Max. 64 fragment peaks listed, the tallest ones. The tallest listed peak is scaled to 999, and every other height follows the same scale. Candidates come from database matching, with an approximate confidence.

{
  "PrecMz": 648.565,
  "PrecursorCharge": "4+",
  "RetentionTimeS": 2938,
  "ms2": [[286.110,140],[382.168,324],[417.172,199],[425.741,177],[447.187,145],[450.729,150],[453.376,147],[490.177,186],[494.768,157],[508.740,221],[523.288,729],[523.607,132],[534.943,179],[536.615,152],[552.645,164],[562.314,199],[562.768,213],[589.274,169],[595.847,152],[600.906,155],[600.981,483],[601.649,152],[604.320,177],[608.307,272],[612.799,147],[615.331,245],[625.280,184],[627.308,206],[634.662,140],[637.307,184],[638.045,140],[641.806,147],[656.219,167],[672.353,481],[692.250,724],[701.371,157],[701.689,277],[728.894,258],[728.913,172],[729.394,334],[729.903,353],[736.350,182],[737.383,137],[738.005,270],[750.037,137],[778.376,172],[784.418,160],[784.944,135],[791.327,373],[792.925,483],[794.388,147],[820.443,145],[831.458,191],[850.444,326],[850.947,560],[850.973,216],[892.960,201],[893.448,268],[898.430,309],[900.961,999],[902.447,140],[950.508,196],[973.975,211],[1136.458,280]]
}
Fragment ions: 494.768 is y8(2+), 615.331 is y10(2+) +QI, 672.353 is y11(2+) +N, 728.894 is y12(2+) +L, 792.925 is y13(2+) +Q, 850.444 is y14(2+) +D, 900.961 is y15(2+) +T, 600.981 is y15(3+), 950.508 is y16(2+) +V, 701.371 is y17(3+) +W[Oxidation], 490.177 is b5, 692.250 is b6 +W[Oxidation], 791.327 is b7 +V, 784.418 is y13-NH3(2+), 729.394 is y12(2+)+i, 850.947 is y14(2+)+i
Proposed peptide: SSEADW[Oxidation]VTDQLNQINYADHKLK
P(correct): 0.40
Other candidates: n/a
Precursor neutral mass: 2590.231 Da

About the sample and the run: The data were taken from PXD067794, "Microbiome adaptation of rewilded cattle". This one is from Bos taurus. Conditions of this sample: material: feces; setting: rewilded free-ranging herd, forest and coastal foraging; extract: microbial cell protein, in-gel tryptic digest. Enzymatic digestion was performed using trypsin. The data come from timsTOF Pro.